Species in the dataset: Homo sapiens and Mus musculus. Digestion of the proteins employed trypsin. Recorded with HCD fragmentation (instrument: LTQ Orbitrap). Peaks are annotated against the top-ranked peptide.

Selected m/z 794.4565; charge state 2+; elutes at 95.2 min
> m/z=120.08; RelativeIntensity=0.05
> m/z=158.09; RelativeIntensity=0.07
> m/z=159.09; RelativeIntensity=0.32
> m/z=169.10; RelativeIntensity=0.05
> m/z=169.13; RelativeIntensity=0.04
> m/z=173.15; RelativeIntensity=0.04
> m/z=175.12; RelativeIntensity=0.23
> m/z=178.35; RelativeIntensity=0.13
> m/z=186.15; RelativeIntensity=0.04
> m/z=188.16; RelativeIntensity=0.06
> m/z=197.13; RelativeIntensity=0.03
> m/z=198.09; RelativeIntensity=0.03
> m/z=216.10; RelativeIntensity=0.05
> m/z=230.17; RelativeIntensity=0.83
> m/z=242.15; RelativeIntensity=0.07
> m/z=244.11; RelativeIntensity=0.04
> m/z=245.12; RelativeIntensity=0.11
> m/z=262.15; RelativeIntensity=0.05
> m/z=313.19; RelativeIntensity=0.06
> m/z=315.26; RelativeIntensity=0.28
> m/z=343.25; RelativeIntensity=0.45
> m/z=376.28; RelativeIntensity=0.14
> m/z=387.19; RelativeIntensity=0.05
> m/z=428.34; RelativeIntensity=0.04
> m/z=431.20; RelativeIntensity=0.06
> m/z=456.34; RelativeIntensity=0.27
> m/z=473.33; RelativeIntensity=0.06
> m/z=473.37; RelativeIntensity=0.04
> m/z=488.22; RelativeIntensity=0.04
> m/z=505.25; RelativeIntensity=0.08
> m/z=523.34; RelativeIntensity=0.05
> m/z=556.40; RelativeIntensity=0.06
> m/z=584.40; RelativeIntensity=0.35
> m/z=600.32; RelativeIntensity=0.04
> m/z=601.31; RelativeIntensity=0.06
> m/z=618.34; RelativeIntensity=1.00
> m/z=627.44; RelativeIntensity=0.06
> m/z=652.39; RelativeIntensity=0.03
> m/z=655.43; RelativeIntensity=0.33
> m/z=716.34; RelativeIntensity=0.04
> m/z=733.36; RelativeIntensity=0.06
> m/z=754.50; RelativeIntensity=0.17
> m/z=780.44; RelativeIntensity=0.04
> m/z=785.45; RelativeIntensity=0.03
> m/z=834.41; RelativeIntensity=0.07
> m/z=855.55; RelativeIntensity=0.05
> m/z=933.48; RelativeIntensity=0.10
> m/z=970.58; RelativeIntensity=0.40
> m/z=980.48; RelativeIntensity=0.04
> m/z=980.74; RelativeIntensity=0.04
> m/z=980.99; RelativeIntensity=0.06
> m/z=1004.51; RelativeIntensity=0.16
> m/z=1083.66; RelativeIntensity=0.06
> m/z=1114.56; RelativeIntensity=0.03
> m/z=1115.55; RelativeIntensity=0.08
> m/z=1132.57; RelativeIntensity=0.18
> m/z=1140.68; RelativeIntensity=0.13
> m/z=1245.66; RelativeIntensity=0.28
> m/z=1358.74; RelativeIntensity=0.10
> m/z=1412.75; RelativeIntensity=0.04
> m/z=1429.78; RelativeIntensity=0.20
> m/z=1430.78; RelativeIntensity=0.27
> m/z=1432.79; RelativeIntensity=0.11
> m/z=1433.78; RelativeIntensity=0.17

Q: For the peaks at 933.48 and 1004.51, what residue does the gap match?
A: Spacing 71.03 -> alanine (A), residue mass 71.04.

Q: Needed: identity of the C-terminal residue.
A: It is arginine (R).

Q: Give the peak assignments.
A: 175.12: y_1 +R; 262.15: y_2 +S; 505.25: y_4 +GW; 618.34: y_5 +L; 733.36: y_6 +D; 834.41: y_7 +T; 933.48: y_8 +V; 1004.51: y_9 +A; 1132.57: y_10 +Q; 1245.66: y_11 +L; 343.25: b_1 +(tmt)-L; 456.34: b_2 +L; 584.40: b_3 +Q; 655.43: b_4 +A; 754.50: b_5 +V; 855.55: b_6 +T; 970.58: b_7 +D; 1083.66: b_8 +L; 1140.68: b_9 +G; 158.09: y_1-NH3; 245.12: y_2-NH3; 431.20: y_3-NH3; 488.22: y_4-NH3; 600.32: y_5-H2O; 601.31: y_5-NH3; 716.34: y_6-NH3; 1114.56: y_10-H2O; 1115.55: y_10-NH3; 315.26: a_1; 428.34: a_2; 556.40: a_3; 627.44: a_4; 785.45: prec-H2O++; 242.15: LQ internal; 244.11: GW internal; 313.19: LQA internal; 387.19: AVTD internal; 159.09: imm. W; 230.17: whole tag

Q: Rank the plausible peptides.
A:
1) (tmt)-LLQAVTDLGWSR (confidence 0.99)

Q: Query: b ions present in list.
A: b1, b2, b3, b4, b5, b6, b7, b8 and b9.